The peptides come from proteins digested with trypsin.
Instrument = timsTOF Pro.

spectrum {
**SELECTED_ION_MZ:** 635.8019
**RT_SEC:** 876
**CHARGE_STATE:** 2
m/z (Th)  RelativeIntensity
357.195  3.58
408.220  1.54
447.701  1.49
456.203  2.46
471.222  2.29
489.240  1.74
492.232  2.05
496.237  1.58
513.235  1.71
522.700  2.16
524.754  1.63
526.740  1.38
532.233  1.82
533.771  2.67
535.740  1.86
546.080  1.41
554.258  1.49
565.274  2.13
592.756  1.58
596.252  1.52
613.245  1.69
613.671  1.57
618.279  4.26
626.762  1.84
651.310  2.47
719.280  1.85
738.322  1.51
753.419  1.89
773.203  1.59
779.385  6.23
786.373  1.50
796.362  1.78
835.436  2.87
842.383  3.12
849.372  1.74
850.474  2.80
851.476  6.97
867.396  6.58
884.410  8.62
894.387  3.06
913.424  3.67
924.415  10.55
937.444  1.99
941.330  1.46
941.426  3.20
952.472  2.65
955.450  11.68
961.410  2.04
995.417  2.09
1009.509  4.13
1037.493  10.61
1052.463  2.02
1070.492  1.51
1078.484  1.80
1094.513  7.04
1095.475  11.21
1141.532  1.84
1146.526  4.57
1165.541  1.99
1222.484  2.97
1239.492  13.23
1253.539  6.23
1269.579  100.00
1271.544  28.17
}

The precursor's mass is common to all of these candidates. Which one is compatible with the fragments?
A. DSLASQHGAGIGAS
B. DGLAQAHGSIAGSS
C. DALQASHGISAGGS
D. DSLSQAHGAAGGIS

A (DSLASQHGAGIGAS). Match counts for b and y ions: 8 for A, 2 for B, 1 for C and 6 for D.

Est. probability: 99%
Interpreted peaks: 884.410 y10 | 955.450 y11 | 796.362 b8 | 867.396 b9 | 924.415 b10 | 1037.493 b11 | 1094.513 b12 | 1165.541 b13 | 651.310 y8-H2O | 779.385 y9-H2O | 937.444 y11-H2O | 456.203 b5-H2O | 849.372 b9-H2O